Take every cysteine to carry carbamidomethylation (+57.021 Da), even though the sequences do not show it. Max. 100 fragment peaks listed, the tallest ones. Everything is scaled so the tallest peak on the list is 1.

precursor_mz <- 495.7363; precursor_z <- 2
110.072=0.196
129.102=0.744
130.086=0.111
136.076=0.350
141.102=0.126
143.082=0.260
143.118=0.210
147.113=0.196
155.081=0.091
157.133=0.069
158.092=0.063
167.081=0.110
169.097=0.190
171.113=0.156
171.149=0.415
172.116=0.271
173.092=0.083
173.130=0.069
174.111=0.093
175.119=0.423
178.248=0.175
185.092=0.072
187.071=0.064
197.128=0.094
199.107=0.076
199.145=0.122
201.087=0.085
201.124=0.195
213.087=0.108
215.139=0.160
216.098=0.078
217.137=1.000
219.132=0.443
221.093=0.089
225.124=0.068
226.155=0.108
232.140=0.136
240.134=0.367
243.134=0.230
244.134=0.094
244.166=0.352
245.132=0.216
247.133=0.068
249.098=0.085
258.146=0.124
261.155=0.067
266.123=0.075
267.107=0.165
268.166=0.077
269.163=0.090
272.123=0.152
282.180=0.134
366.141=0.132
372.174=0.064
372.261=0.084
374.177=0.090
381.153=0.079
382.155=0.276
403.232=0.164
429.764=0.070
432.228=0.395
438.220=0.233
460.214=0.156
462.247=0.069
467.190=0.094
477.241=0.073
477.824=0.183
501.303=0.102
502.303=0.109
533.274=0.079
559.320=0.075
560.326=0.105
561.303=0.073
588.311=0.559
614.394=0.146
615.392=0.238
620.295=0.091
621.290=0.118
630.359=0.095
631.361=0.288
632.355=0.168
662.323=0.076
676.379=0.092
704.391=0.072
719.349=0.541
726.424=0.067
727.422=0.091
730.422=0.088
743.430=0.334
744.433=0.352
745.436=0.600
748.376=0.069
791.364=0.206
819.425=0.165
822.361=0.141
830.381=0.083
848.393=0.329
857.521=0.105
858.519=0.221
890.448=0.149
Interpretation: AAEMGQLDR
Match confidence: confident, 99%
Not ruled out: -
Modifications: none | Chemical formula: C39H67N13O15S | Error: -2.0 ppm | Bonds covered: 6 of 8 | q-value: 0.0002 | Residues the ladder does not order: G5-Q6, L7-D8
Interpreted peaks:
ion	m/z
b2	143.08
y1-NH3	158.09
y1	175.12
b3	272.12
y3	403.23
y8++	460.21
y5	588.31
y6	719.35
y7-H2O	830.38
y7	848.39

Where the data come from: Taxon: Moorella thermoacetica ATCC 39073. Proteins extracted with 1% SDS and 8 M urea, sonicated, trypsin digested, C18 spin column cleanup; EASY-nano-LC 1200 coupled to Orbitrap Fusion Lumos, DDA, label-free. Experimental condition: strain: ATCC 39073. Cleavage enzyme: trypsin. MS2 spectra: HCD, acquired on Orbitrap Fusion Lumos.